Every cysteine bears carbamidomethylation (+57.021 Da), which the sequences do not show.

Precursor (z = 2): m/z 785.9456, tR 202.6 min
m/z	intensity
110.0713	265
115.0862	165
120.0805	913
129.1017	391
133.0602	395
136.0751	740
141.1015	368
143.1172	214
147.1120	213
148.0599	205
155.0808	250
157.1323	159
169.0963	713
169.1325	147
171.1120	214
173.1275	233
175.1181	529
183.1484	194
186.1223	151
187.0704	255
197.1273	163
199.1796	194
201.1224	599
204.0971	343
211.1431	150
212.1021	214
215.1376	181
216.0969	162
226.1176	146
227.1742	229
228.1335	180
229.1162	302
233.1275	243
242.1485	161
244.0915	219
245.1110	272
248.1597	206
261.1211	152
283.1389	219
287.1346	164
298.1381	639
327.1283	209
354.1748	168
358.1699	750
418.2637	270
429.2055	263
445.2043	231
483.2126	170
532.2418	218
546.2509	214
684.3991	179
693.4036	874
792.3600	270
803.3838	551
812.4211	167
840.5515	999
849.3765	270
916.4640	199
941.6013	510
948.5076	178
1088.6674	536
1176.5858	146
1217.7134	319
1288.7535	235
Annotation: Imm-F = 120.0805; y1-H2O = 129.1017; y1 = 147.1120; internal GAP = 226.1176; y2 = 248.1597; b4 = 283.1389; internal PAE = 298.1381; b5 = 354.1748; y4 = 418.2637; internal PAEF = 445.2043; b6 = 483.2126; internal PAEFT = 546.2509; y13-H2O 2+ = 684.3991; y13 2+ = 693.4036; y8 = 840.5515; y9 = 941.6013; y10 = 1088.6674; y11 = 1217.7134; y12 = 1288.7535
ID: GGAPAEFTPVLLGITK
Estimated probability: 99%
Could also be: none close
PTMs: none; Formula: C73H119N17O21; Calculated monoisotopic mass: 1569.8766 Da; Precursor mass error: +0.0 ppm; Share of listed intensity explained: 38%; Backbone bonds with an ion: 9 of 15; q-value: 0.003; Peptide ends: one end was not made by the enzyme

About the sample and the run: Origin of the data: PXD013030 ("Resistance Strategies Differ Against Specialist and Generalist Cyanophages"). Recorded for this sample: organism: Synechococcus; treatment: cyanophage infection. The proteins were cleaved with trypsin. Fragmentation was carried out by HCD, with Q Exactive as the instrument.